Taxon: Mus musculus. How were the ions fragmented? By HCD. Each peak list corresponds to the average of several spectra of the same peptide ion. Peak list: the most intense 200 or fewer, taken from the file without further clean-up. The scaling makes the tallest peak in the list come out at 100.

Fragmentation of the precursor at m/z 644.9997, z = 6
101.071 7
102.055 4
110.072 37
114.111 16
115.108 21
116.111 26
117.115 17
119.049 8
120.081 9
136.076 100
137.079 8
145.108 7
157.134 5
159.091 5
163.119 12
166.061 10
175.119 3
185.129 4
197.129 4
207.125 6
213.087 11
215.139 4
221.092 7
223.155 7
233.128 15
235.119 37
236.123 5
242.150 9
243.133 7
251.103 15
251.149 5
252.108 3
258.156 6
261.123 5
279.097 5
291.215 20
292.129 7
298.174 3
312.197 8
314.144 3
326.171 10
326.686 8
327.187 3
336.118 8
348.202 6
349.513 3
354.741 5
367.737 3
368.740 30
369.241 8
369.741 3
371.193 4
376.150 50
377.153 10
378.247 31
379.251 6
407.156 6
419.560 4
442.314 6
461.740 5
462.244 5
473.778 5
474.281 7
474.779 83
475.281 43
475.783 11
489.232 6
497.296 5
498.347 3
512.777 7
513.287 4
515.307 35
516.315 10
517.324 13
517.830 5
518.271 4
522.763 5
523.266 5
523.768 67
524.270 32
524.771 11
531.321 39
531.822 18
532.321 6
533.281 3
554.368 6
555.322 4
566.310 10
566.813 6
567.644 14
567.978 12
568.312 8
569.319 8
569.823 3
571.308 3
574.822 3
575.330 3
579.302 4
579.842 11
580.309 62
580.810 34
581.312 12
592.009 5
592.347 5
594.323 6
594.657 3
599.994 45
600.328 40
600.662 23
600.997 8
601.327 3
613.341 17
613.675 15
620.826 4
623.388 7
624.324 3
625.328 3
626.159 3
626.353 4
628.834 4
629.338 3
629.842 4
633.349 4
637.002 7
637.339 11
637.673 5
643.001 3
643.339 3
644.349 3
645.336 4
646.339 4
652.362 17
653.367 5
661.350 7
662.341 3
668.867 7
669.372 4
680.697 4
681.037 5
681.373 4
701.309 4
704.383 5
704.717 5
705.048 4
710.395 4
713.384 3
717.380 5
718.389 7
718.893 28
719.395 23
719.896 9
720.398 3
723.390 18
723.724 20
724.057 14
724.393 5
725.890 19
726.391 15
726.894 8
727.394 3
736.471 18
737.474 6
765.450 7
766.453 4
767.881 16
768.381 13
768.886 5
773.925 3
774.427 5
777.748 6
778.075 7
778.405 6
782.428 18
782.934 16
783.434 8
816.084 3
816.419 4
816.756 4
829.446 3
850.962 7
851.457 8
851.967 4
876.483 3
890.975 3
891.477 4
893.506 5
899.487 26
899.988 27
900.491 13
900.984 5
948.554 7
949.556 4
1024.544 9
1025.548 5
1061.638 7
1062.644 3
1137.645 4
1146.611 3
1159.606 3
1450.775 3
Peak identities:
m/z 291.22: y1 +K(itraq4)
m/z 378.25: y2 +S
m/z 515.31: y3 +H
m/z 258.16: y3(2+)
m/z 652.36: y4 +H
m/z 326.69: y4(2+)
m/z 765.45: y5 +L
m/z 893.51: y6 +Q
m/z 1024.54: y7 +M
m/z 512.78: y7(2+)
m/z 633.35: y9(2+) +QI
m/z 668.87: y10(2+) +A
m/z 1450.78: y11 +N
m/z 725.89: y11(2+)
m/z 782.43: y12(2+) +I
m/z 850.96: y13(2+) +H
m/z 567.64: y13(3+)
m/z 899.49: y14(2+) +P
m/z 599.99: y14(3+)
m/z 680.70: y16(3+) +LE
m/z 704.38: y17(3+) +A
m/z 723.39: y18(3+) +G
m/z 777.75: y19(3+) +Y
m/z 816.08: y20(3+) +D
m/z 554.37: b2 +(itraq4)-K(itraq4)H
m/z 523.77: b6(2+)
m/z 349.51: b6(3+)
m/z 1159.61: b7 +L
m/z 580.31: b7(2+)
m/z 628.83: b8(2+) +P
m/z 419.56: b8(3+)
m/z 767.88: b10(2+) +YD
m/z 497.30: y3-18
m/z 876.48: y6-17
m/z 717.38: y11-17(2+)
m/z 773.93: y12-17(2+)
m/z 890.98: y14-17(2+)
m/z 623.39: b3-98
m/z 312.20: b3-98(2+)
m/z 736.47: b4-98
m/z 368.74: b4-98(2+)
m/z 948.55: b6-98
m/z 474.78: b6-98(2+)
m/z 1061.64: b7-98
m/z 531.32: b7-98(2+)
m/z 571.31: b7-18(2+)
m/z 579.84: b8-98(2+)
m/z 718.89: b10-98(2+)
m/z 157.13: int AL-28
m/z 185.13: int AL
m/z 207.13: int PH-28
m/z 213.09: int PD
m/z 215.14: int LE-28
m/z 221.09: int YG
m/z 223.16: int HI-28
m/z 233.13: int PY-28
m/z 235.12: int PH
m/z 242.15: int QI
m/z 243.13: int LE
m/z 251.10: int YD-28
m/z 251.15: int HI
m/z 261.12: int PY
m/z 279.10: int YD
m/z 292.13: int YGA
m/z 314.14: int NAQ
m/z 326.17: int LPD
m/z 336.12: int DYG
m/z 348.20: int PHI
m/z 371.19: int GALE
m/z 376.15: int PYD
m/z 407.16: int DYGA
m/z 462.24: int PHIN
m/z 489.23: int DLPY
m/z 533.28: int PHINA
m/z 661.35: int PHINAQ
m/z 701.31: int PDLPYD
m/z 101.07: immonium Q
m/z 102.06: immonium E
m/z 110.07: immonium H
m/z 136.08: immonium Y
m/z 145.11: intact tag
m/z 114.11: reporter ion
m/z 115.11: reporter ion
m/z 116.11: reporter ion
m/z 117.12: reporter ion
m/z 137.08: immonium Y isotope
m/z 236.12: int PH isotope
m/z 252.11: int YD-28 isotope
m/z 327.19: y4(2+) isotope
m/z 369.24: b4-98(2+) isotope
m/z 369.74: b4-98(2+) 2nd isotope
m/z 377.15: int PYD isotope
m/z 379.25: y2 isotope
m/z 475.28: b6-98(2+) isotope
m/z 475.78: b6-98(2+) 2nd isotope
m/z 513.29: y7(2+) isotope
m/z 516.32: y3 isotope
m/z 524.27: b6(2+) isotope
m/z 524.77: b6(2+) 2nd isotope
m/z 531.82: b7-98(2+) isotope
m/z 532.32: b7-98(2+) 2nd isotope
m/z 567.98: y13(3+) isotope
m/z 568.31: y13(3+) 2nd isotope
m/z 580.81: b7(2+) isotope
m/z 581.31: b7(2+) 2nd isotope
m/z 600.33: y14(3+) isotope
m/z 600.66: y14(3+) 2nd isotope
m/z 601.00: y14(3+) 3rd isotope
m/z 629.34: b8(2+) isotope
m/z 629.84: b8(2+) 2nd isotope
m/z 653.37: y4 isotope
m/z 669.37: y10(2+) isotope
m/z 681.04: y16(3+) isotope
m/z 681.37: y16(3+) 2nd isotope
m/z 704.72: y17(3+) isotope
m/z 705.05: y17(3+) 2nd isotope
m/z 719.40: b10-98(2+) isotope
m/z 719.90: b10-98(2+) 2nd isotope
m/z 720.40: b10-98(2+) 3rd isotope
m/z 723.72: y18(3+) isotope
m/z 724.06: y18(3+) 2nd isotope
m/z 724.39: y18(3+) 3rd isotope
m/z 726.39: y11(2+) isotope
m/z 726.89: y11(2+) 2nd isotope
m/z 727.39: y11(2+) 3rd isotope
m/z 737.47: b4-98 isotope
m/z 766.45: y5 isotope
m/z 768.38: b10(2+) isotope
m/z 768.89: b10(2+) 2nd isotope
m/z 774.43: y12-17(2+) isotope
m/z 778.08: y19(3+) isotope
m/z 778.41: y19(3+) 2nd isotope
m/z 782.93: y12(2+) isotope
m/z 783.43: y12(2+) 2nd isotope
m/z 816.42: y20(3+) isotope
m/z 816.76: y20(3+) 2nd isotope
m/z 851.46: y13(2+) isotope
m/z 851.97: y13(2+) 2nd isotope
m/z 891.48: y14-17(2+) isotope
m/z 899.99: y14(2+) isotope
m/z 900.49: y14(2+) 2nd isotope
m/z 900.98: y14(2+) 3rd isotope
m/z 949.56: b6-98 isotope
m/z 1025.55: y7 isotope
m/z 1062.64: b7-98 isotope
Top hit: (itraq4)-K(itraq4)HS(ph)LPDLPYDYGALEPHINAQIMQLHHSK(itraq4) (0.99)
Chemical formula: C163[13C]9H267N45[15N]3O49PS; Calculated monoisotopic mass: 3863.9548 Da; From protein: Superoxide dismutase [Mn], mitochondrial (Sod2, P09671); Residues: 25-53; Order not shown by the fragments: K1-H2, S3-D6, L14-E15, Q21-I22